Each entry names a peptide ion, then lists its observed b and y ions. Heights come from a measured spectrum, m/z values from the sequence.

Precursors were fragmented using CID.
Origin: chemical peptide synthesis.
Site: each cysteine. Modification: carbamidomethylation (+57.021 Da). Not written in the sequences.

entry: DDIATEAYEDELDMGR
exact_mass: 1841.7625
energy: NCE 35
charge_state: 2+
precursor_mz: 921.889
msms:
  - [344.145, 9.0, "b(3)"]
  - [363.181, 15.0, "y(3)"]
  - [415.182, 7.0, "b(4)"]
  - [478.208, 39.0, "y(4)"]
  - [482.706, 3.0, "y(8)^2+"]
  - [516.230, 6.0, "b(5)"]
  - [564.237, 1.0, "y(9)^2+"]
  - [591.292, 22.0, "y(5)"]
  - [599.756, 3.0, "y(10)^2+"]
  - [645.273, 14.0, "b(6)"]
  - [664.277, 4.0, "y(11)^2+"]
  - [714.801, 6.0, "y(12)^2+"]
  - [716.310, 34.0, "b(7)"]
  - [720.334, 18.0, "y(6)"]
  - [750.320, 9.0, "y(13)^2+"]
  - [806.862, 19.0, "y(14)^2+"]
  - [835.361, 44.0, "y(7)"]
  - [864.375, 6.0, "y(15)^2+"]
  - [879.373, 37.0, "b(8)"]
  - [964.404, 73.0, "y(8)"]
  - [1008.416, 25.0, "b(9)"]
  - [1123.443, 11.0, "b(10)"]
  - [1127.467, 100.0, "y(9)"]
  - [1198.505, 83.0, "y(10)"]
  - [1252.485, 21.0, "b(11)"]
  - [1327.547, 29.0, "y(11)"]
  - [1365.569, 33.0, "b(12)"]
  - [1428.595, 32.0, "y(12)"]
  - [1480.596, 20.0, "b(13)"]
  - [1499.632, 18.0, "y(13)"]
  - [1611.637, 27.0, "b(14)"]
  - [1612.716, 2.0, "y(14)"]
  - [1668.658, 5.0, "b(15)"]

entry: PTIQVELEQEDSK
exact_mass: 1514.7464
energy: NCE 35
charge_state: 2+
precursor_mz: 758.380
msms:
  - [234.145, 7.0, "y(2)"]
  - [312.192, 5.0, "b(3)"]
  - [349.172, 7.0, "y(3)"]
  - [424.703, 2.0, "y(7)^2+"]
  - [440.250, 25.0, "b(4)"]
  - [478.214, 12.0, "y(4)"]
  - [538.759, 2.0, "y(9)^2+"]
  - [539.319, 29.0, "b(5)"]
  - [602.788, 2.0, "y(10)^2+"]
  - [606.273, 23.0, "y(5)"]
  - [659.330, 11.0, "y(11)^2+"]
  - [668.361, 18.0, "b(6)"]
  - [709.854, 2.0, "y(12)^2+"]
  - [735.316, 36.0, "y(6)"]
  - [781.445, 11.0, "b(7)"]
  - [848.400, 45.0, "y(7)"]
  - [910.488, 16.0, "b(8)"]
  - [977.442, 100.0, "y(8)"]
  - [1038.547, 9.0, "b(9)"]
  - [1076.511, 75.0, "y(9)"]
  - [1167.589, 7.0, "b(10)"]
  - [1204.569, 43.0, "y(10)"]
  - [1282.616, 22.0, "b(11)"]
  - [1317.653, 28.0, "y(11)"]
  - [1369.648, 4.0, "b(12)"]
  - [1418.701, 6.0, "y(12)"]

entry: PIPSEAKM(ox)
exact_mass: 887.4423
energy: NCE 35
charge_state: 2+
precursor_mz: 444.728
msms:
  - [166.053, 1.0, "y(1)"]
  - [211.144, 31.0, "b(2)"]
  - [339.660, 23.0, "y(6)^2+"]
  - [365.185, 2.0, "y(3)"]
  - [524.271, 2.0, "b(5)"]
  - [678.313, 100.0, "y(6)"]
  - [723.404, 1.0, "b(7)"]

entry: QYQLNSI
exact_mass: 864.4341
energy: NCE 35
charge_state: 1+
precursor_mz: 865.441
msms:
  - [292.129, 8.0, "b(2)"]
  - [333.177, 1.3, "y(3)"]
  - [420.188, 28.0, "b(3)"]
  - [446.261, 1.3, "y(4)"]
  - [533.272, 28.0, "b(4)"]
  - [574.320, 22.7, "y(5)"]
  - [647.315, 41.3, "b(5)"]
  - [734.347, 100.0, "b(6)"]
  - [737.383, 4.0, "y(6)"]

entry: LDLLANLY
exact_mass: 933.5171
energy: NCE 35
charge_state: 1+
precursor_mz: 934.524
msms:
  - [342.202, 2.0, "b(3)"]
  - [409.208, 1.0, "y(3)"]
  - [455.286, 3.0, "b(4)"]
  - [480.245, 2.0, "y(4)"]
  - [526.324, 8.0, "b(5)"]
  - [593.329, 5.0, "y(5)"]
  - [640.366, 16.0, "b(6)"]
  - [706.413, 7.0, "y(6)"]
  - [753.451, 100.0, "b(7)"]
  - [821.440, 13.0, "y(7)"]